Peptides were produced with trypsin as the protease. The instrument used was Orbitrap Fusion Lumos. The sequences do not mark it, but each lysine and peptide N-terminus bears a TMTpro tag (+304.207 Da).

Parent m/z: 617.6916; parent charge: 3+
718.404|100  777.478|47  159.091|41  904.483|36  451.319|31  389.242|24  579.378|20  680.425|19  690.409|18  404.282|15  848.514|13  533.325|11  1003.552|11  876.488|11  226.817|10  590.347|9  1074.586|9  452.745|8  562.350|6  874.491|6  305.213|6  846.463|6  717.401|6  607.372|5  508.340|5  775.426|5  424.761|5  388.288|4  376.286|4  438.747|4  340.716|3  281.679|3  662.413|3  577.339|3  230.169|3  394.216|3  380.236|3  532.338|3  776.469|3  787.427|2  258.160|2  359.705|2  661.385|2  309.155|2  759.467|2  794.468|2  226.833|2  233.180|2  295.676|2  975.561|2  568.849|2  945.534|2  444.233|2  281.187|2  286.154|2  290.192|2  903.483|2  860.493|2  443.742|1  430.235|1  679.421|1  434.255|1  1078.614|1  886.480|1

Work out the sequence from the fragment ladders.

Precursor neutral mass is 1850.053 Da (m/z 617.6916, charge state 3+).

y-ion series, C-terminus onward, starting at 19.018 (water plus a proton):
y1 451.319: +432.301 = K(+304.21)
y2 579.378: +128.059 = Q
y3 680.425: +101.047 = T
y4 777.478: +97.053 = P
y5 848.514: +71.036 = A
Final y -> MH+: 1002.55 = a gap, left open

Reading the b ions from the N-terminus, with a proton (1.007) as the start:
b1 404.282: +403.275 = V with the terminal +304.21
b2 533.325: +129.043 = E
b3 590.347: +57.022 = G
b4 718.404: +128.057 = Q
b5 904.483: +186.079 = W
b6 1003.552: +99.069 = V
b7 1074.586: +71.034 = A

The peptide comes out as VEGQWVAPTQK, calculated mass 1850.055 Da.

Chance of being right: 99%
Assignments: b4+ = 718.404 | y4+ = 777.478 | imm(W) = 159.091 | b5+ = 904.483 | y1+ = 451.319 | y4++ = 389.242 | y2+ = 579.378 | y3+ = 680.425 | a4+ = 690.409 | b1+ = 404.282 | y5+ = 848.514 | b2+ = 533.325 | b6+ = 1003.552 | a5+ = 876.488 | b3+ = 590.347 | b7+ = 1074.586 | a3+ = 562.350 | whole tag = 305.213 | y5++ = 424.761 | a1+ = 376.286 | y3++ = 340.716 | y2-NH3++ = 281.679 | y3-H2O+ = 662.413 | y4-H2O++ = 380.236 | internal-WV-CO = 258.160 | y4-H2O+ = 759.467 | a6+ = 975.561 | internal-WV = 286.154 | y2++ = 290.192 | b5-H2O+ = 886.480